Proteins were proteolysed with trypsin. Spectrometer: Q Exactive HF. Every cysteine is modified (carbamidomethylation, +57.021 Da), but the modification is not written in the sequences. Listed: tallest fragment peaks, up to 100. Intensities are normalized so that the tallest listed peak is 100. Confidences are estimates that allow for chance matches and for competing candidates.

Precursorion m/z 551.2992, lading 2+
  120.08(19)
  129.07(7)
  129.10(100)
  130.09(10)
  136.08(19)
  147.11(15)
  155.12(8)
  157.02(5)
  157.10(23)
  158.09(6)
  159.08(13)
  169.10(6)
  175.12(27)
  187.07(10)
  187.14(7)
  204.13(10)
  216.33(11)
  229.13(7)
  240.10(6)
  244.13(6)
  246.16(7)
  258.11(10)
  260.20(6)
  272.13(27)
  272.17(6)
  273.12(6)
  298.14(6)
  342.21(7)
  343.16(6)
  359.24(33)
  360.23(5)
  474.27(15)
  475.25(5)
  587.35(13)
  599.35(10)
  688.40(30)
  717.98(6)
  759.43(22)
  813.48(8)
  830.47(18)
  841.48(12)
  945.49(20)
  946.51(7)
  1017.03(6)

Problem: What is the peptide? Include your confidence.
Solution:
* GVDAATLDLAR, 99%

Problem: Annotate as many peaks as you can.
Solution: 129.10 (a2+); 359.24 (y3+); 688.40 (y6+); 175.12 (y1+); 272.13 (b3+); 157.10 (b2+); 759.43 (y7+); 945.49 (y9+); 830.47 (y8+); 474.27 (y4+); 587.35 (y5+); 159.08 (internal DA-CO); 187.07 (internal DA); 258.11 (internal DAA); 229.13 (y2-NH3+); 246.16 (y2+); 342.21 (y3-NH3+); 158.09 (y1-NH3+); 343.16 (b4+); 244.13 (a3+)